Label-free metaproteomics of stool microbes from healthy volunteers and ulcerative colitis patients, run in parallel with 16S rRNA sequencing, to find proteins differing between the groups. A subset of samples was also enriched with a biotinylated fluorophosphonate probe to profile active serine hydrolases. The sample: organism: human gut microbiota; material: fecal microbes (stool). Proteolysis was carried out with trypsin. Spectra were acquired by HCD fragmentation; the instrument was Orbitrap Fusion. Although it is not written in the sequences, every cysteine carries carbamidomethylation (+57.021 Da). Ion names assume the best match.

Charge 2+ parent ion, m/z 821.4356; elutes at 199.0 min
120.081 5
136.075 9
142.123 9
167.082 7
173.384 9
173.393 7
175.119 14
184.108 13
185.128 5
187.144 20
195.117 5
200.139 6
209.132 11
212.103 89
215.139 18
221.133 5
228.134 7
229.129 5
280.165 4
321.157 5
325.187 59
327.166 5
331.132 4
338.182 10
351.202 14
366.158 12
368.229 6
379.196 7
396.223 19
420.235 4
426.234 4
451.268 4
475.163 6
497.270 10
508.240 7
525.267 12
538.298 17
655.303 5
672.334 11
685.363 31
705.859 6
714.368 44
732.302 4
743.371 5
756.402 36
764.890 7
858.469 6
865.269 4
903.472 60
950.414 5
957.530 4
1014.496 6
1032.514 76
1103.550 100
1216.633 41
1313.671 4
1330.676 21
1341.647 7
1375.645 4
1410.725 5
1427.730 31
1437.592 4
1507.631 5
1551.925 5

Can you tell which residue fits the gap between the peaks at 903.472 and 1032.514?
For a gap of 129.042, the match is glutamate (E), with residue mass 129.043.

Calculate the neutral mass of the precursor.
The value is 1640.857 Da, the product of (m/z − 1.00728) and 2.

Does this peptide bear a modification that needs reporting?
Nope.

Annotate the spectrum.
* 175.119 = y1
* 338.182 = y2
* 451.268 = y3
* 538.298 = y4
* 685.363 = y5
* 756.402 = y6
* 903.472 = y7
* 1032.514 = y8
* 1103.550 = y9
* 1216.633 = y10
* 1330.676 = y11
* 1427.730 = y12
* 714.368 = y12^2+
* 764.890 = y13^2+
* 215.139 = b2
* 426.234 = b4
* 321.157 = y2-17
* 1014.496 = y8-18
* 705.859 = y12-17^2+
* 187.144 = a2
* 184.108 = int. PN-28
* 185.128 = int. LA
* 200.139 = int. NL-28
* 212.103 = int. PN
* 228.134 = int. NL
* 325.187 = int. PNL
* 396.223 = int. PNLA
* 525.267 = int. PNLAE
* 672.334 = int. PNLAEF
* 120.081 = imm(F)
* 136.075 = imm(Y)

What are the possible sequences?
ITPNLAEFAFSLYR (confidence 99%)